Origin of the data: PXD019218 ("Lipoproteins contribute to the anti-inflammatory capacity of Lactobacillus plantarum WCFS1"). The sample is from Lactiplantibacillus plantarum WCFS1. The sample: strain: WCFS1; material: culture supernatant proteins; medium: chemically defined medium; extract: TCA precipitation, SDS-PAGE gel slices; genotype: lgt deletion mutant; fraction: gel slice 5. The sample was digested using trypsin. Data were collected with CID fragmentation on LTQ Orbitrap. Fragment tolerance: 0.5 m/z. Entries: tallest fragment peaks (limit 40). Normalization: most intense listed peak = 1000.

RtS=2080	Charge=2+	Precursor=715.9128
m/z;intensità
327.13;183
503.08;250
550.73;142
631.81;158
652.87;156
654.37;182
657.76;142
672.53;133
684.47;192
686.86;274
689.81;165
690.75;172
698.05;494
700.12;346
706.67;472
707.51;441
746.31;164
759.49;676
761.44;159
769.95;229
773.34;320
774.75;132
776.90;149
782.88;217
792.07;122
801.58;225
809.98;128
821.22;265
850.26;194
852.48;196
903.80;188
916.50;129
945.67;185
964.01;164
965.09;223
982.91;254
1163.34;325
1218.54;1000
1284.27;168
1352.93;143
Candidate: IVGTDSVTDLAVLK
Chance of being right: 90%
Modified residues: none
Formula: C63H111N15O22
Explained intensity: 30%
Backbone bonds with an ion: 4 of 13
Precursor neutral mass: 1429.811 Da
Peak identities: 1218.54 y12; 759.49 y7; 706.67 prec-H2O(2+); 773.34 b8; 945.67 y9; 654.37 b7-H2O; 672.53 b7